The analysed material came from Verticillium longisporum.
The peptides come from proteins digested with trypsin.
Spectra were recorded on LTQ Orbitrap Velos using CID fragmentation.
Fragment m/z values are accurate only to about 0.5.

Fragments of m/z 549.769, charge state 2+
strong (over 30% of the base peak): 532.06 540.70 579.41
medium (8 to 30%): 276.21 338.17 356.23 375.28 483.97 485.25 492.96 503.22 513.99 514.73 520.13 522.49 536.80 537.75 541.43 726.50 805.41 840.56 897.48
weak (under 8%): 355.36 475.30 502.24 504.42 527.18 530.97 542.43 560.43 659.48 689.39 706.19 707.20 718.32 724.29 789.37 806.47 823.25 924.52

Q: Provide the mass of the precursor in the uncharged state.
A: 1097.523 Da, which is the difference m/z − 1.00728 multiplied by 2.

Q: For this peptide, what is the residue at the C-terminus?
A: Arginine (R)

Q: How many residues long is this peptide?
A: 11 amino acid residues.

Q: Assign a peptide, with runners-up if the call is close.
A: GGSGNFGFVTR (secure)

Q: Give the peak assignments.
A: 276.21 (y2 +TR), 375.28 (y3 +V), 522.49 (y4 +F), 579.41 (y5 +G), 726.50 (y6 +F), 840.56 (y7 +N), 897.48 (y8 +G), 492.96 (y9++ +S), 520.13 (b6), 724.29 (b8 +GF), 924.52 (b10 +VT), 483.97 (y9-H2O++), 356.23 (b5-NH3), 502.24 (b6-H2O), 503.22 (b6-NH3), 805.41 (b9-H2O), 540.70 (p-H2O++)